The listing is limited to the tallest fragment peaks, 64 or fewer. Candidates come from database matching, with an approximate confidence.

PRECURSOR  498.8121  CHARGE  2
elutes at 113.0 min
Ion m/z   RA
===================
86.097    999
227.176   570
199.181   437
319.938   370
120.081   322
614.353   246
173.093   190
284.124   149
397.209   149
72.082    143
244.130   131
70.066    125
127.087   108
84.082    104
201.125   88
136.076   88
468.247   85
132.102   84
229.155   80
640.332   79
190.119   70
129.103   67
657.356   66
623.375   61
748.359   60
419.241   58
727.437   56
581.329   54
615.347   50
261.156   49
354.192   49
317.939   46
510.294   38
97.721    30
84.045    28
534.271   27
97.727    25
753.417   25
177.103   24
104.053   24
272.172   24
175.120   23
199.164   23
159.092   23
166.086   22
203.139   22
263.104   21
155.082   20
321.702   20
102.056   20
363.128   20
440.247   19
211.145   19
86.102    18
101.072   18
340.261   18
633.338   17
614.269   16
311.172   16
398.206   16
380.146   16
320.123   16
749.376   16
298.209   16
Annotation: none
Possible identities: unidentified
Precursor neutral mass: 995.610 Da

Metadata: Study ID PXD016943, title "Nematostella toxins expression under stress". The sample is from Nematostella vectensis. Conditions of this sample: material: whole polyps (3 females pooled); strain: North Carolina population; treatment: control (20 °C, normal conditions). Peptides were produced with trypsin as the protease. The mass spectrometer used was Q Exactive, with HCD as the fragmentation method.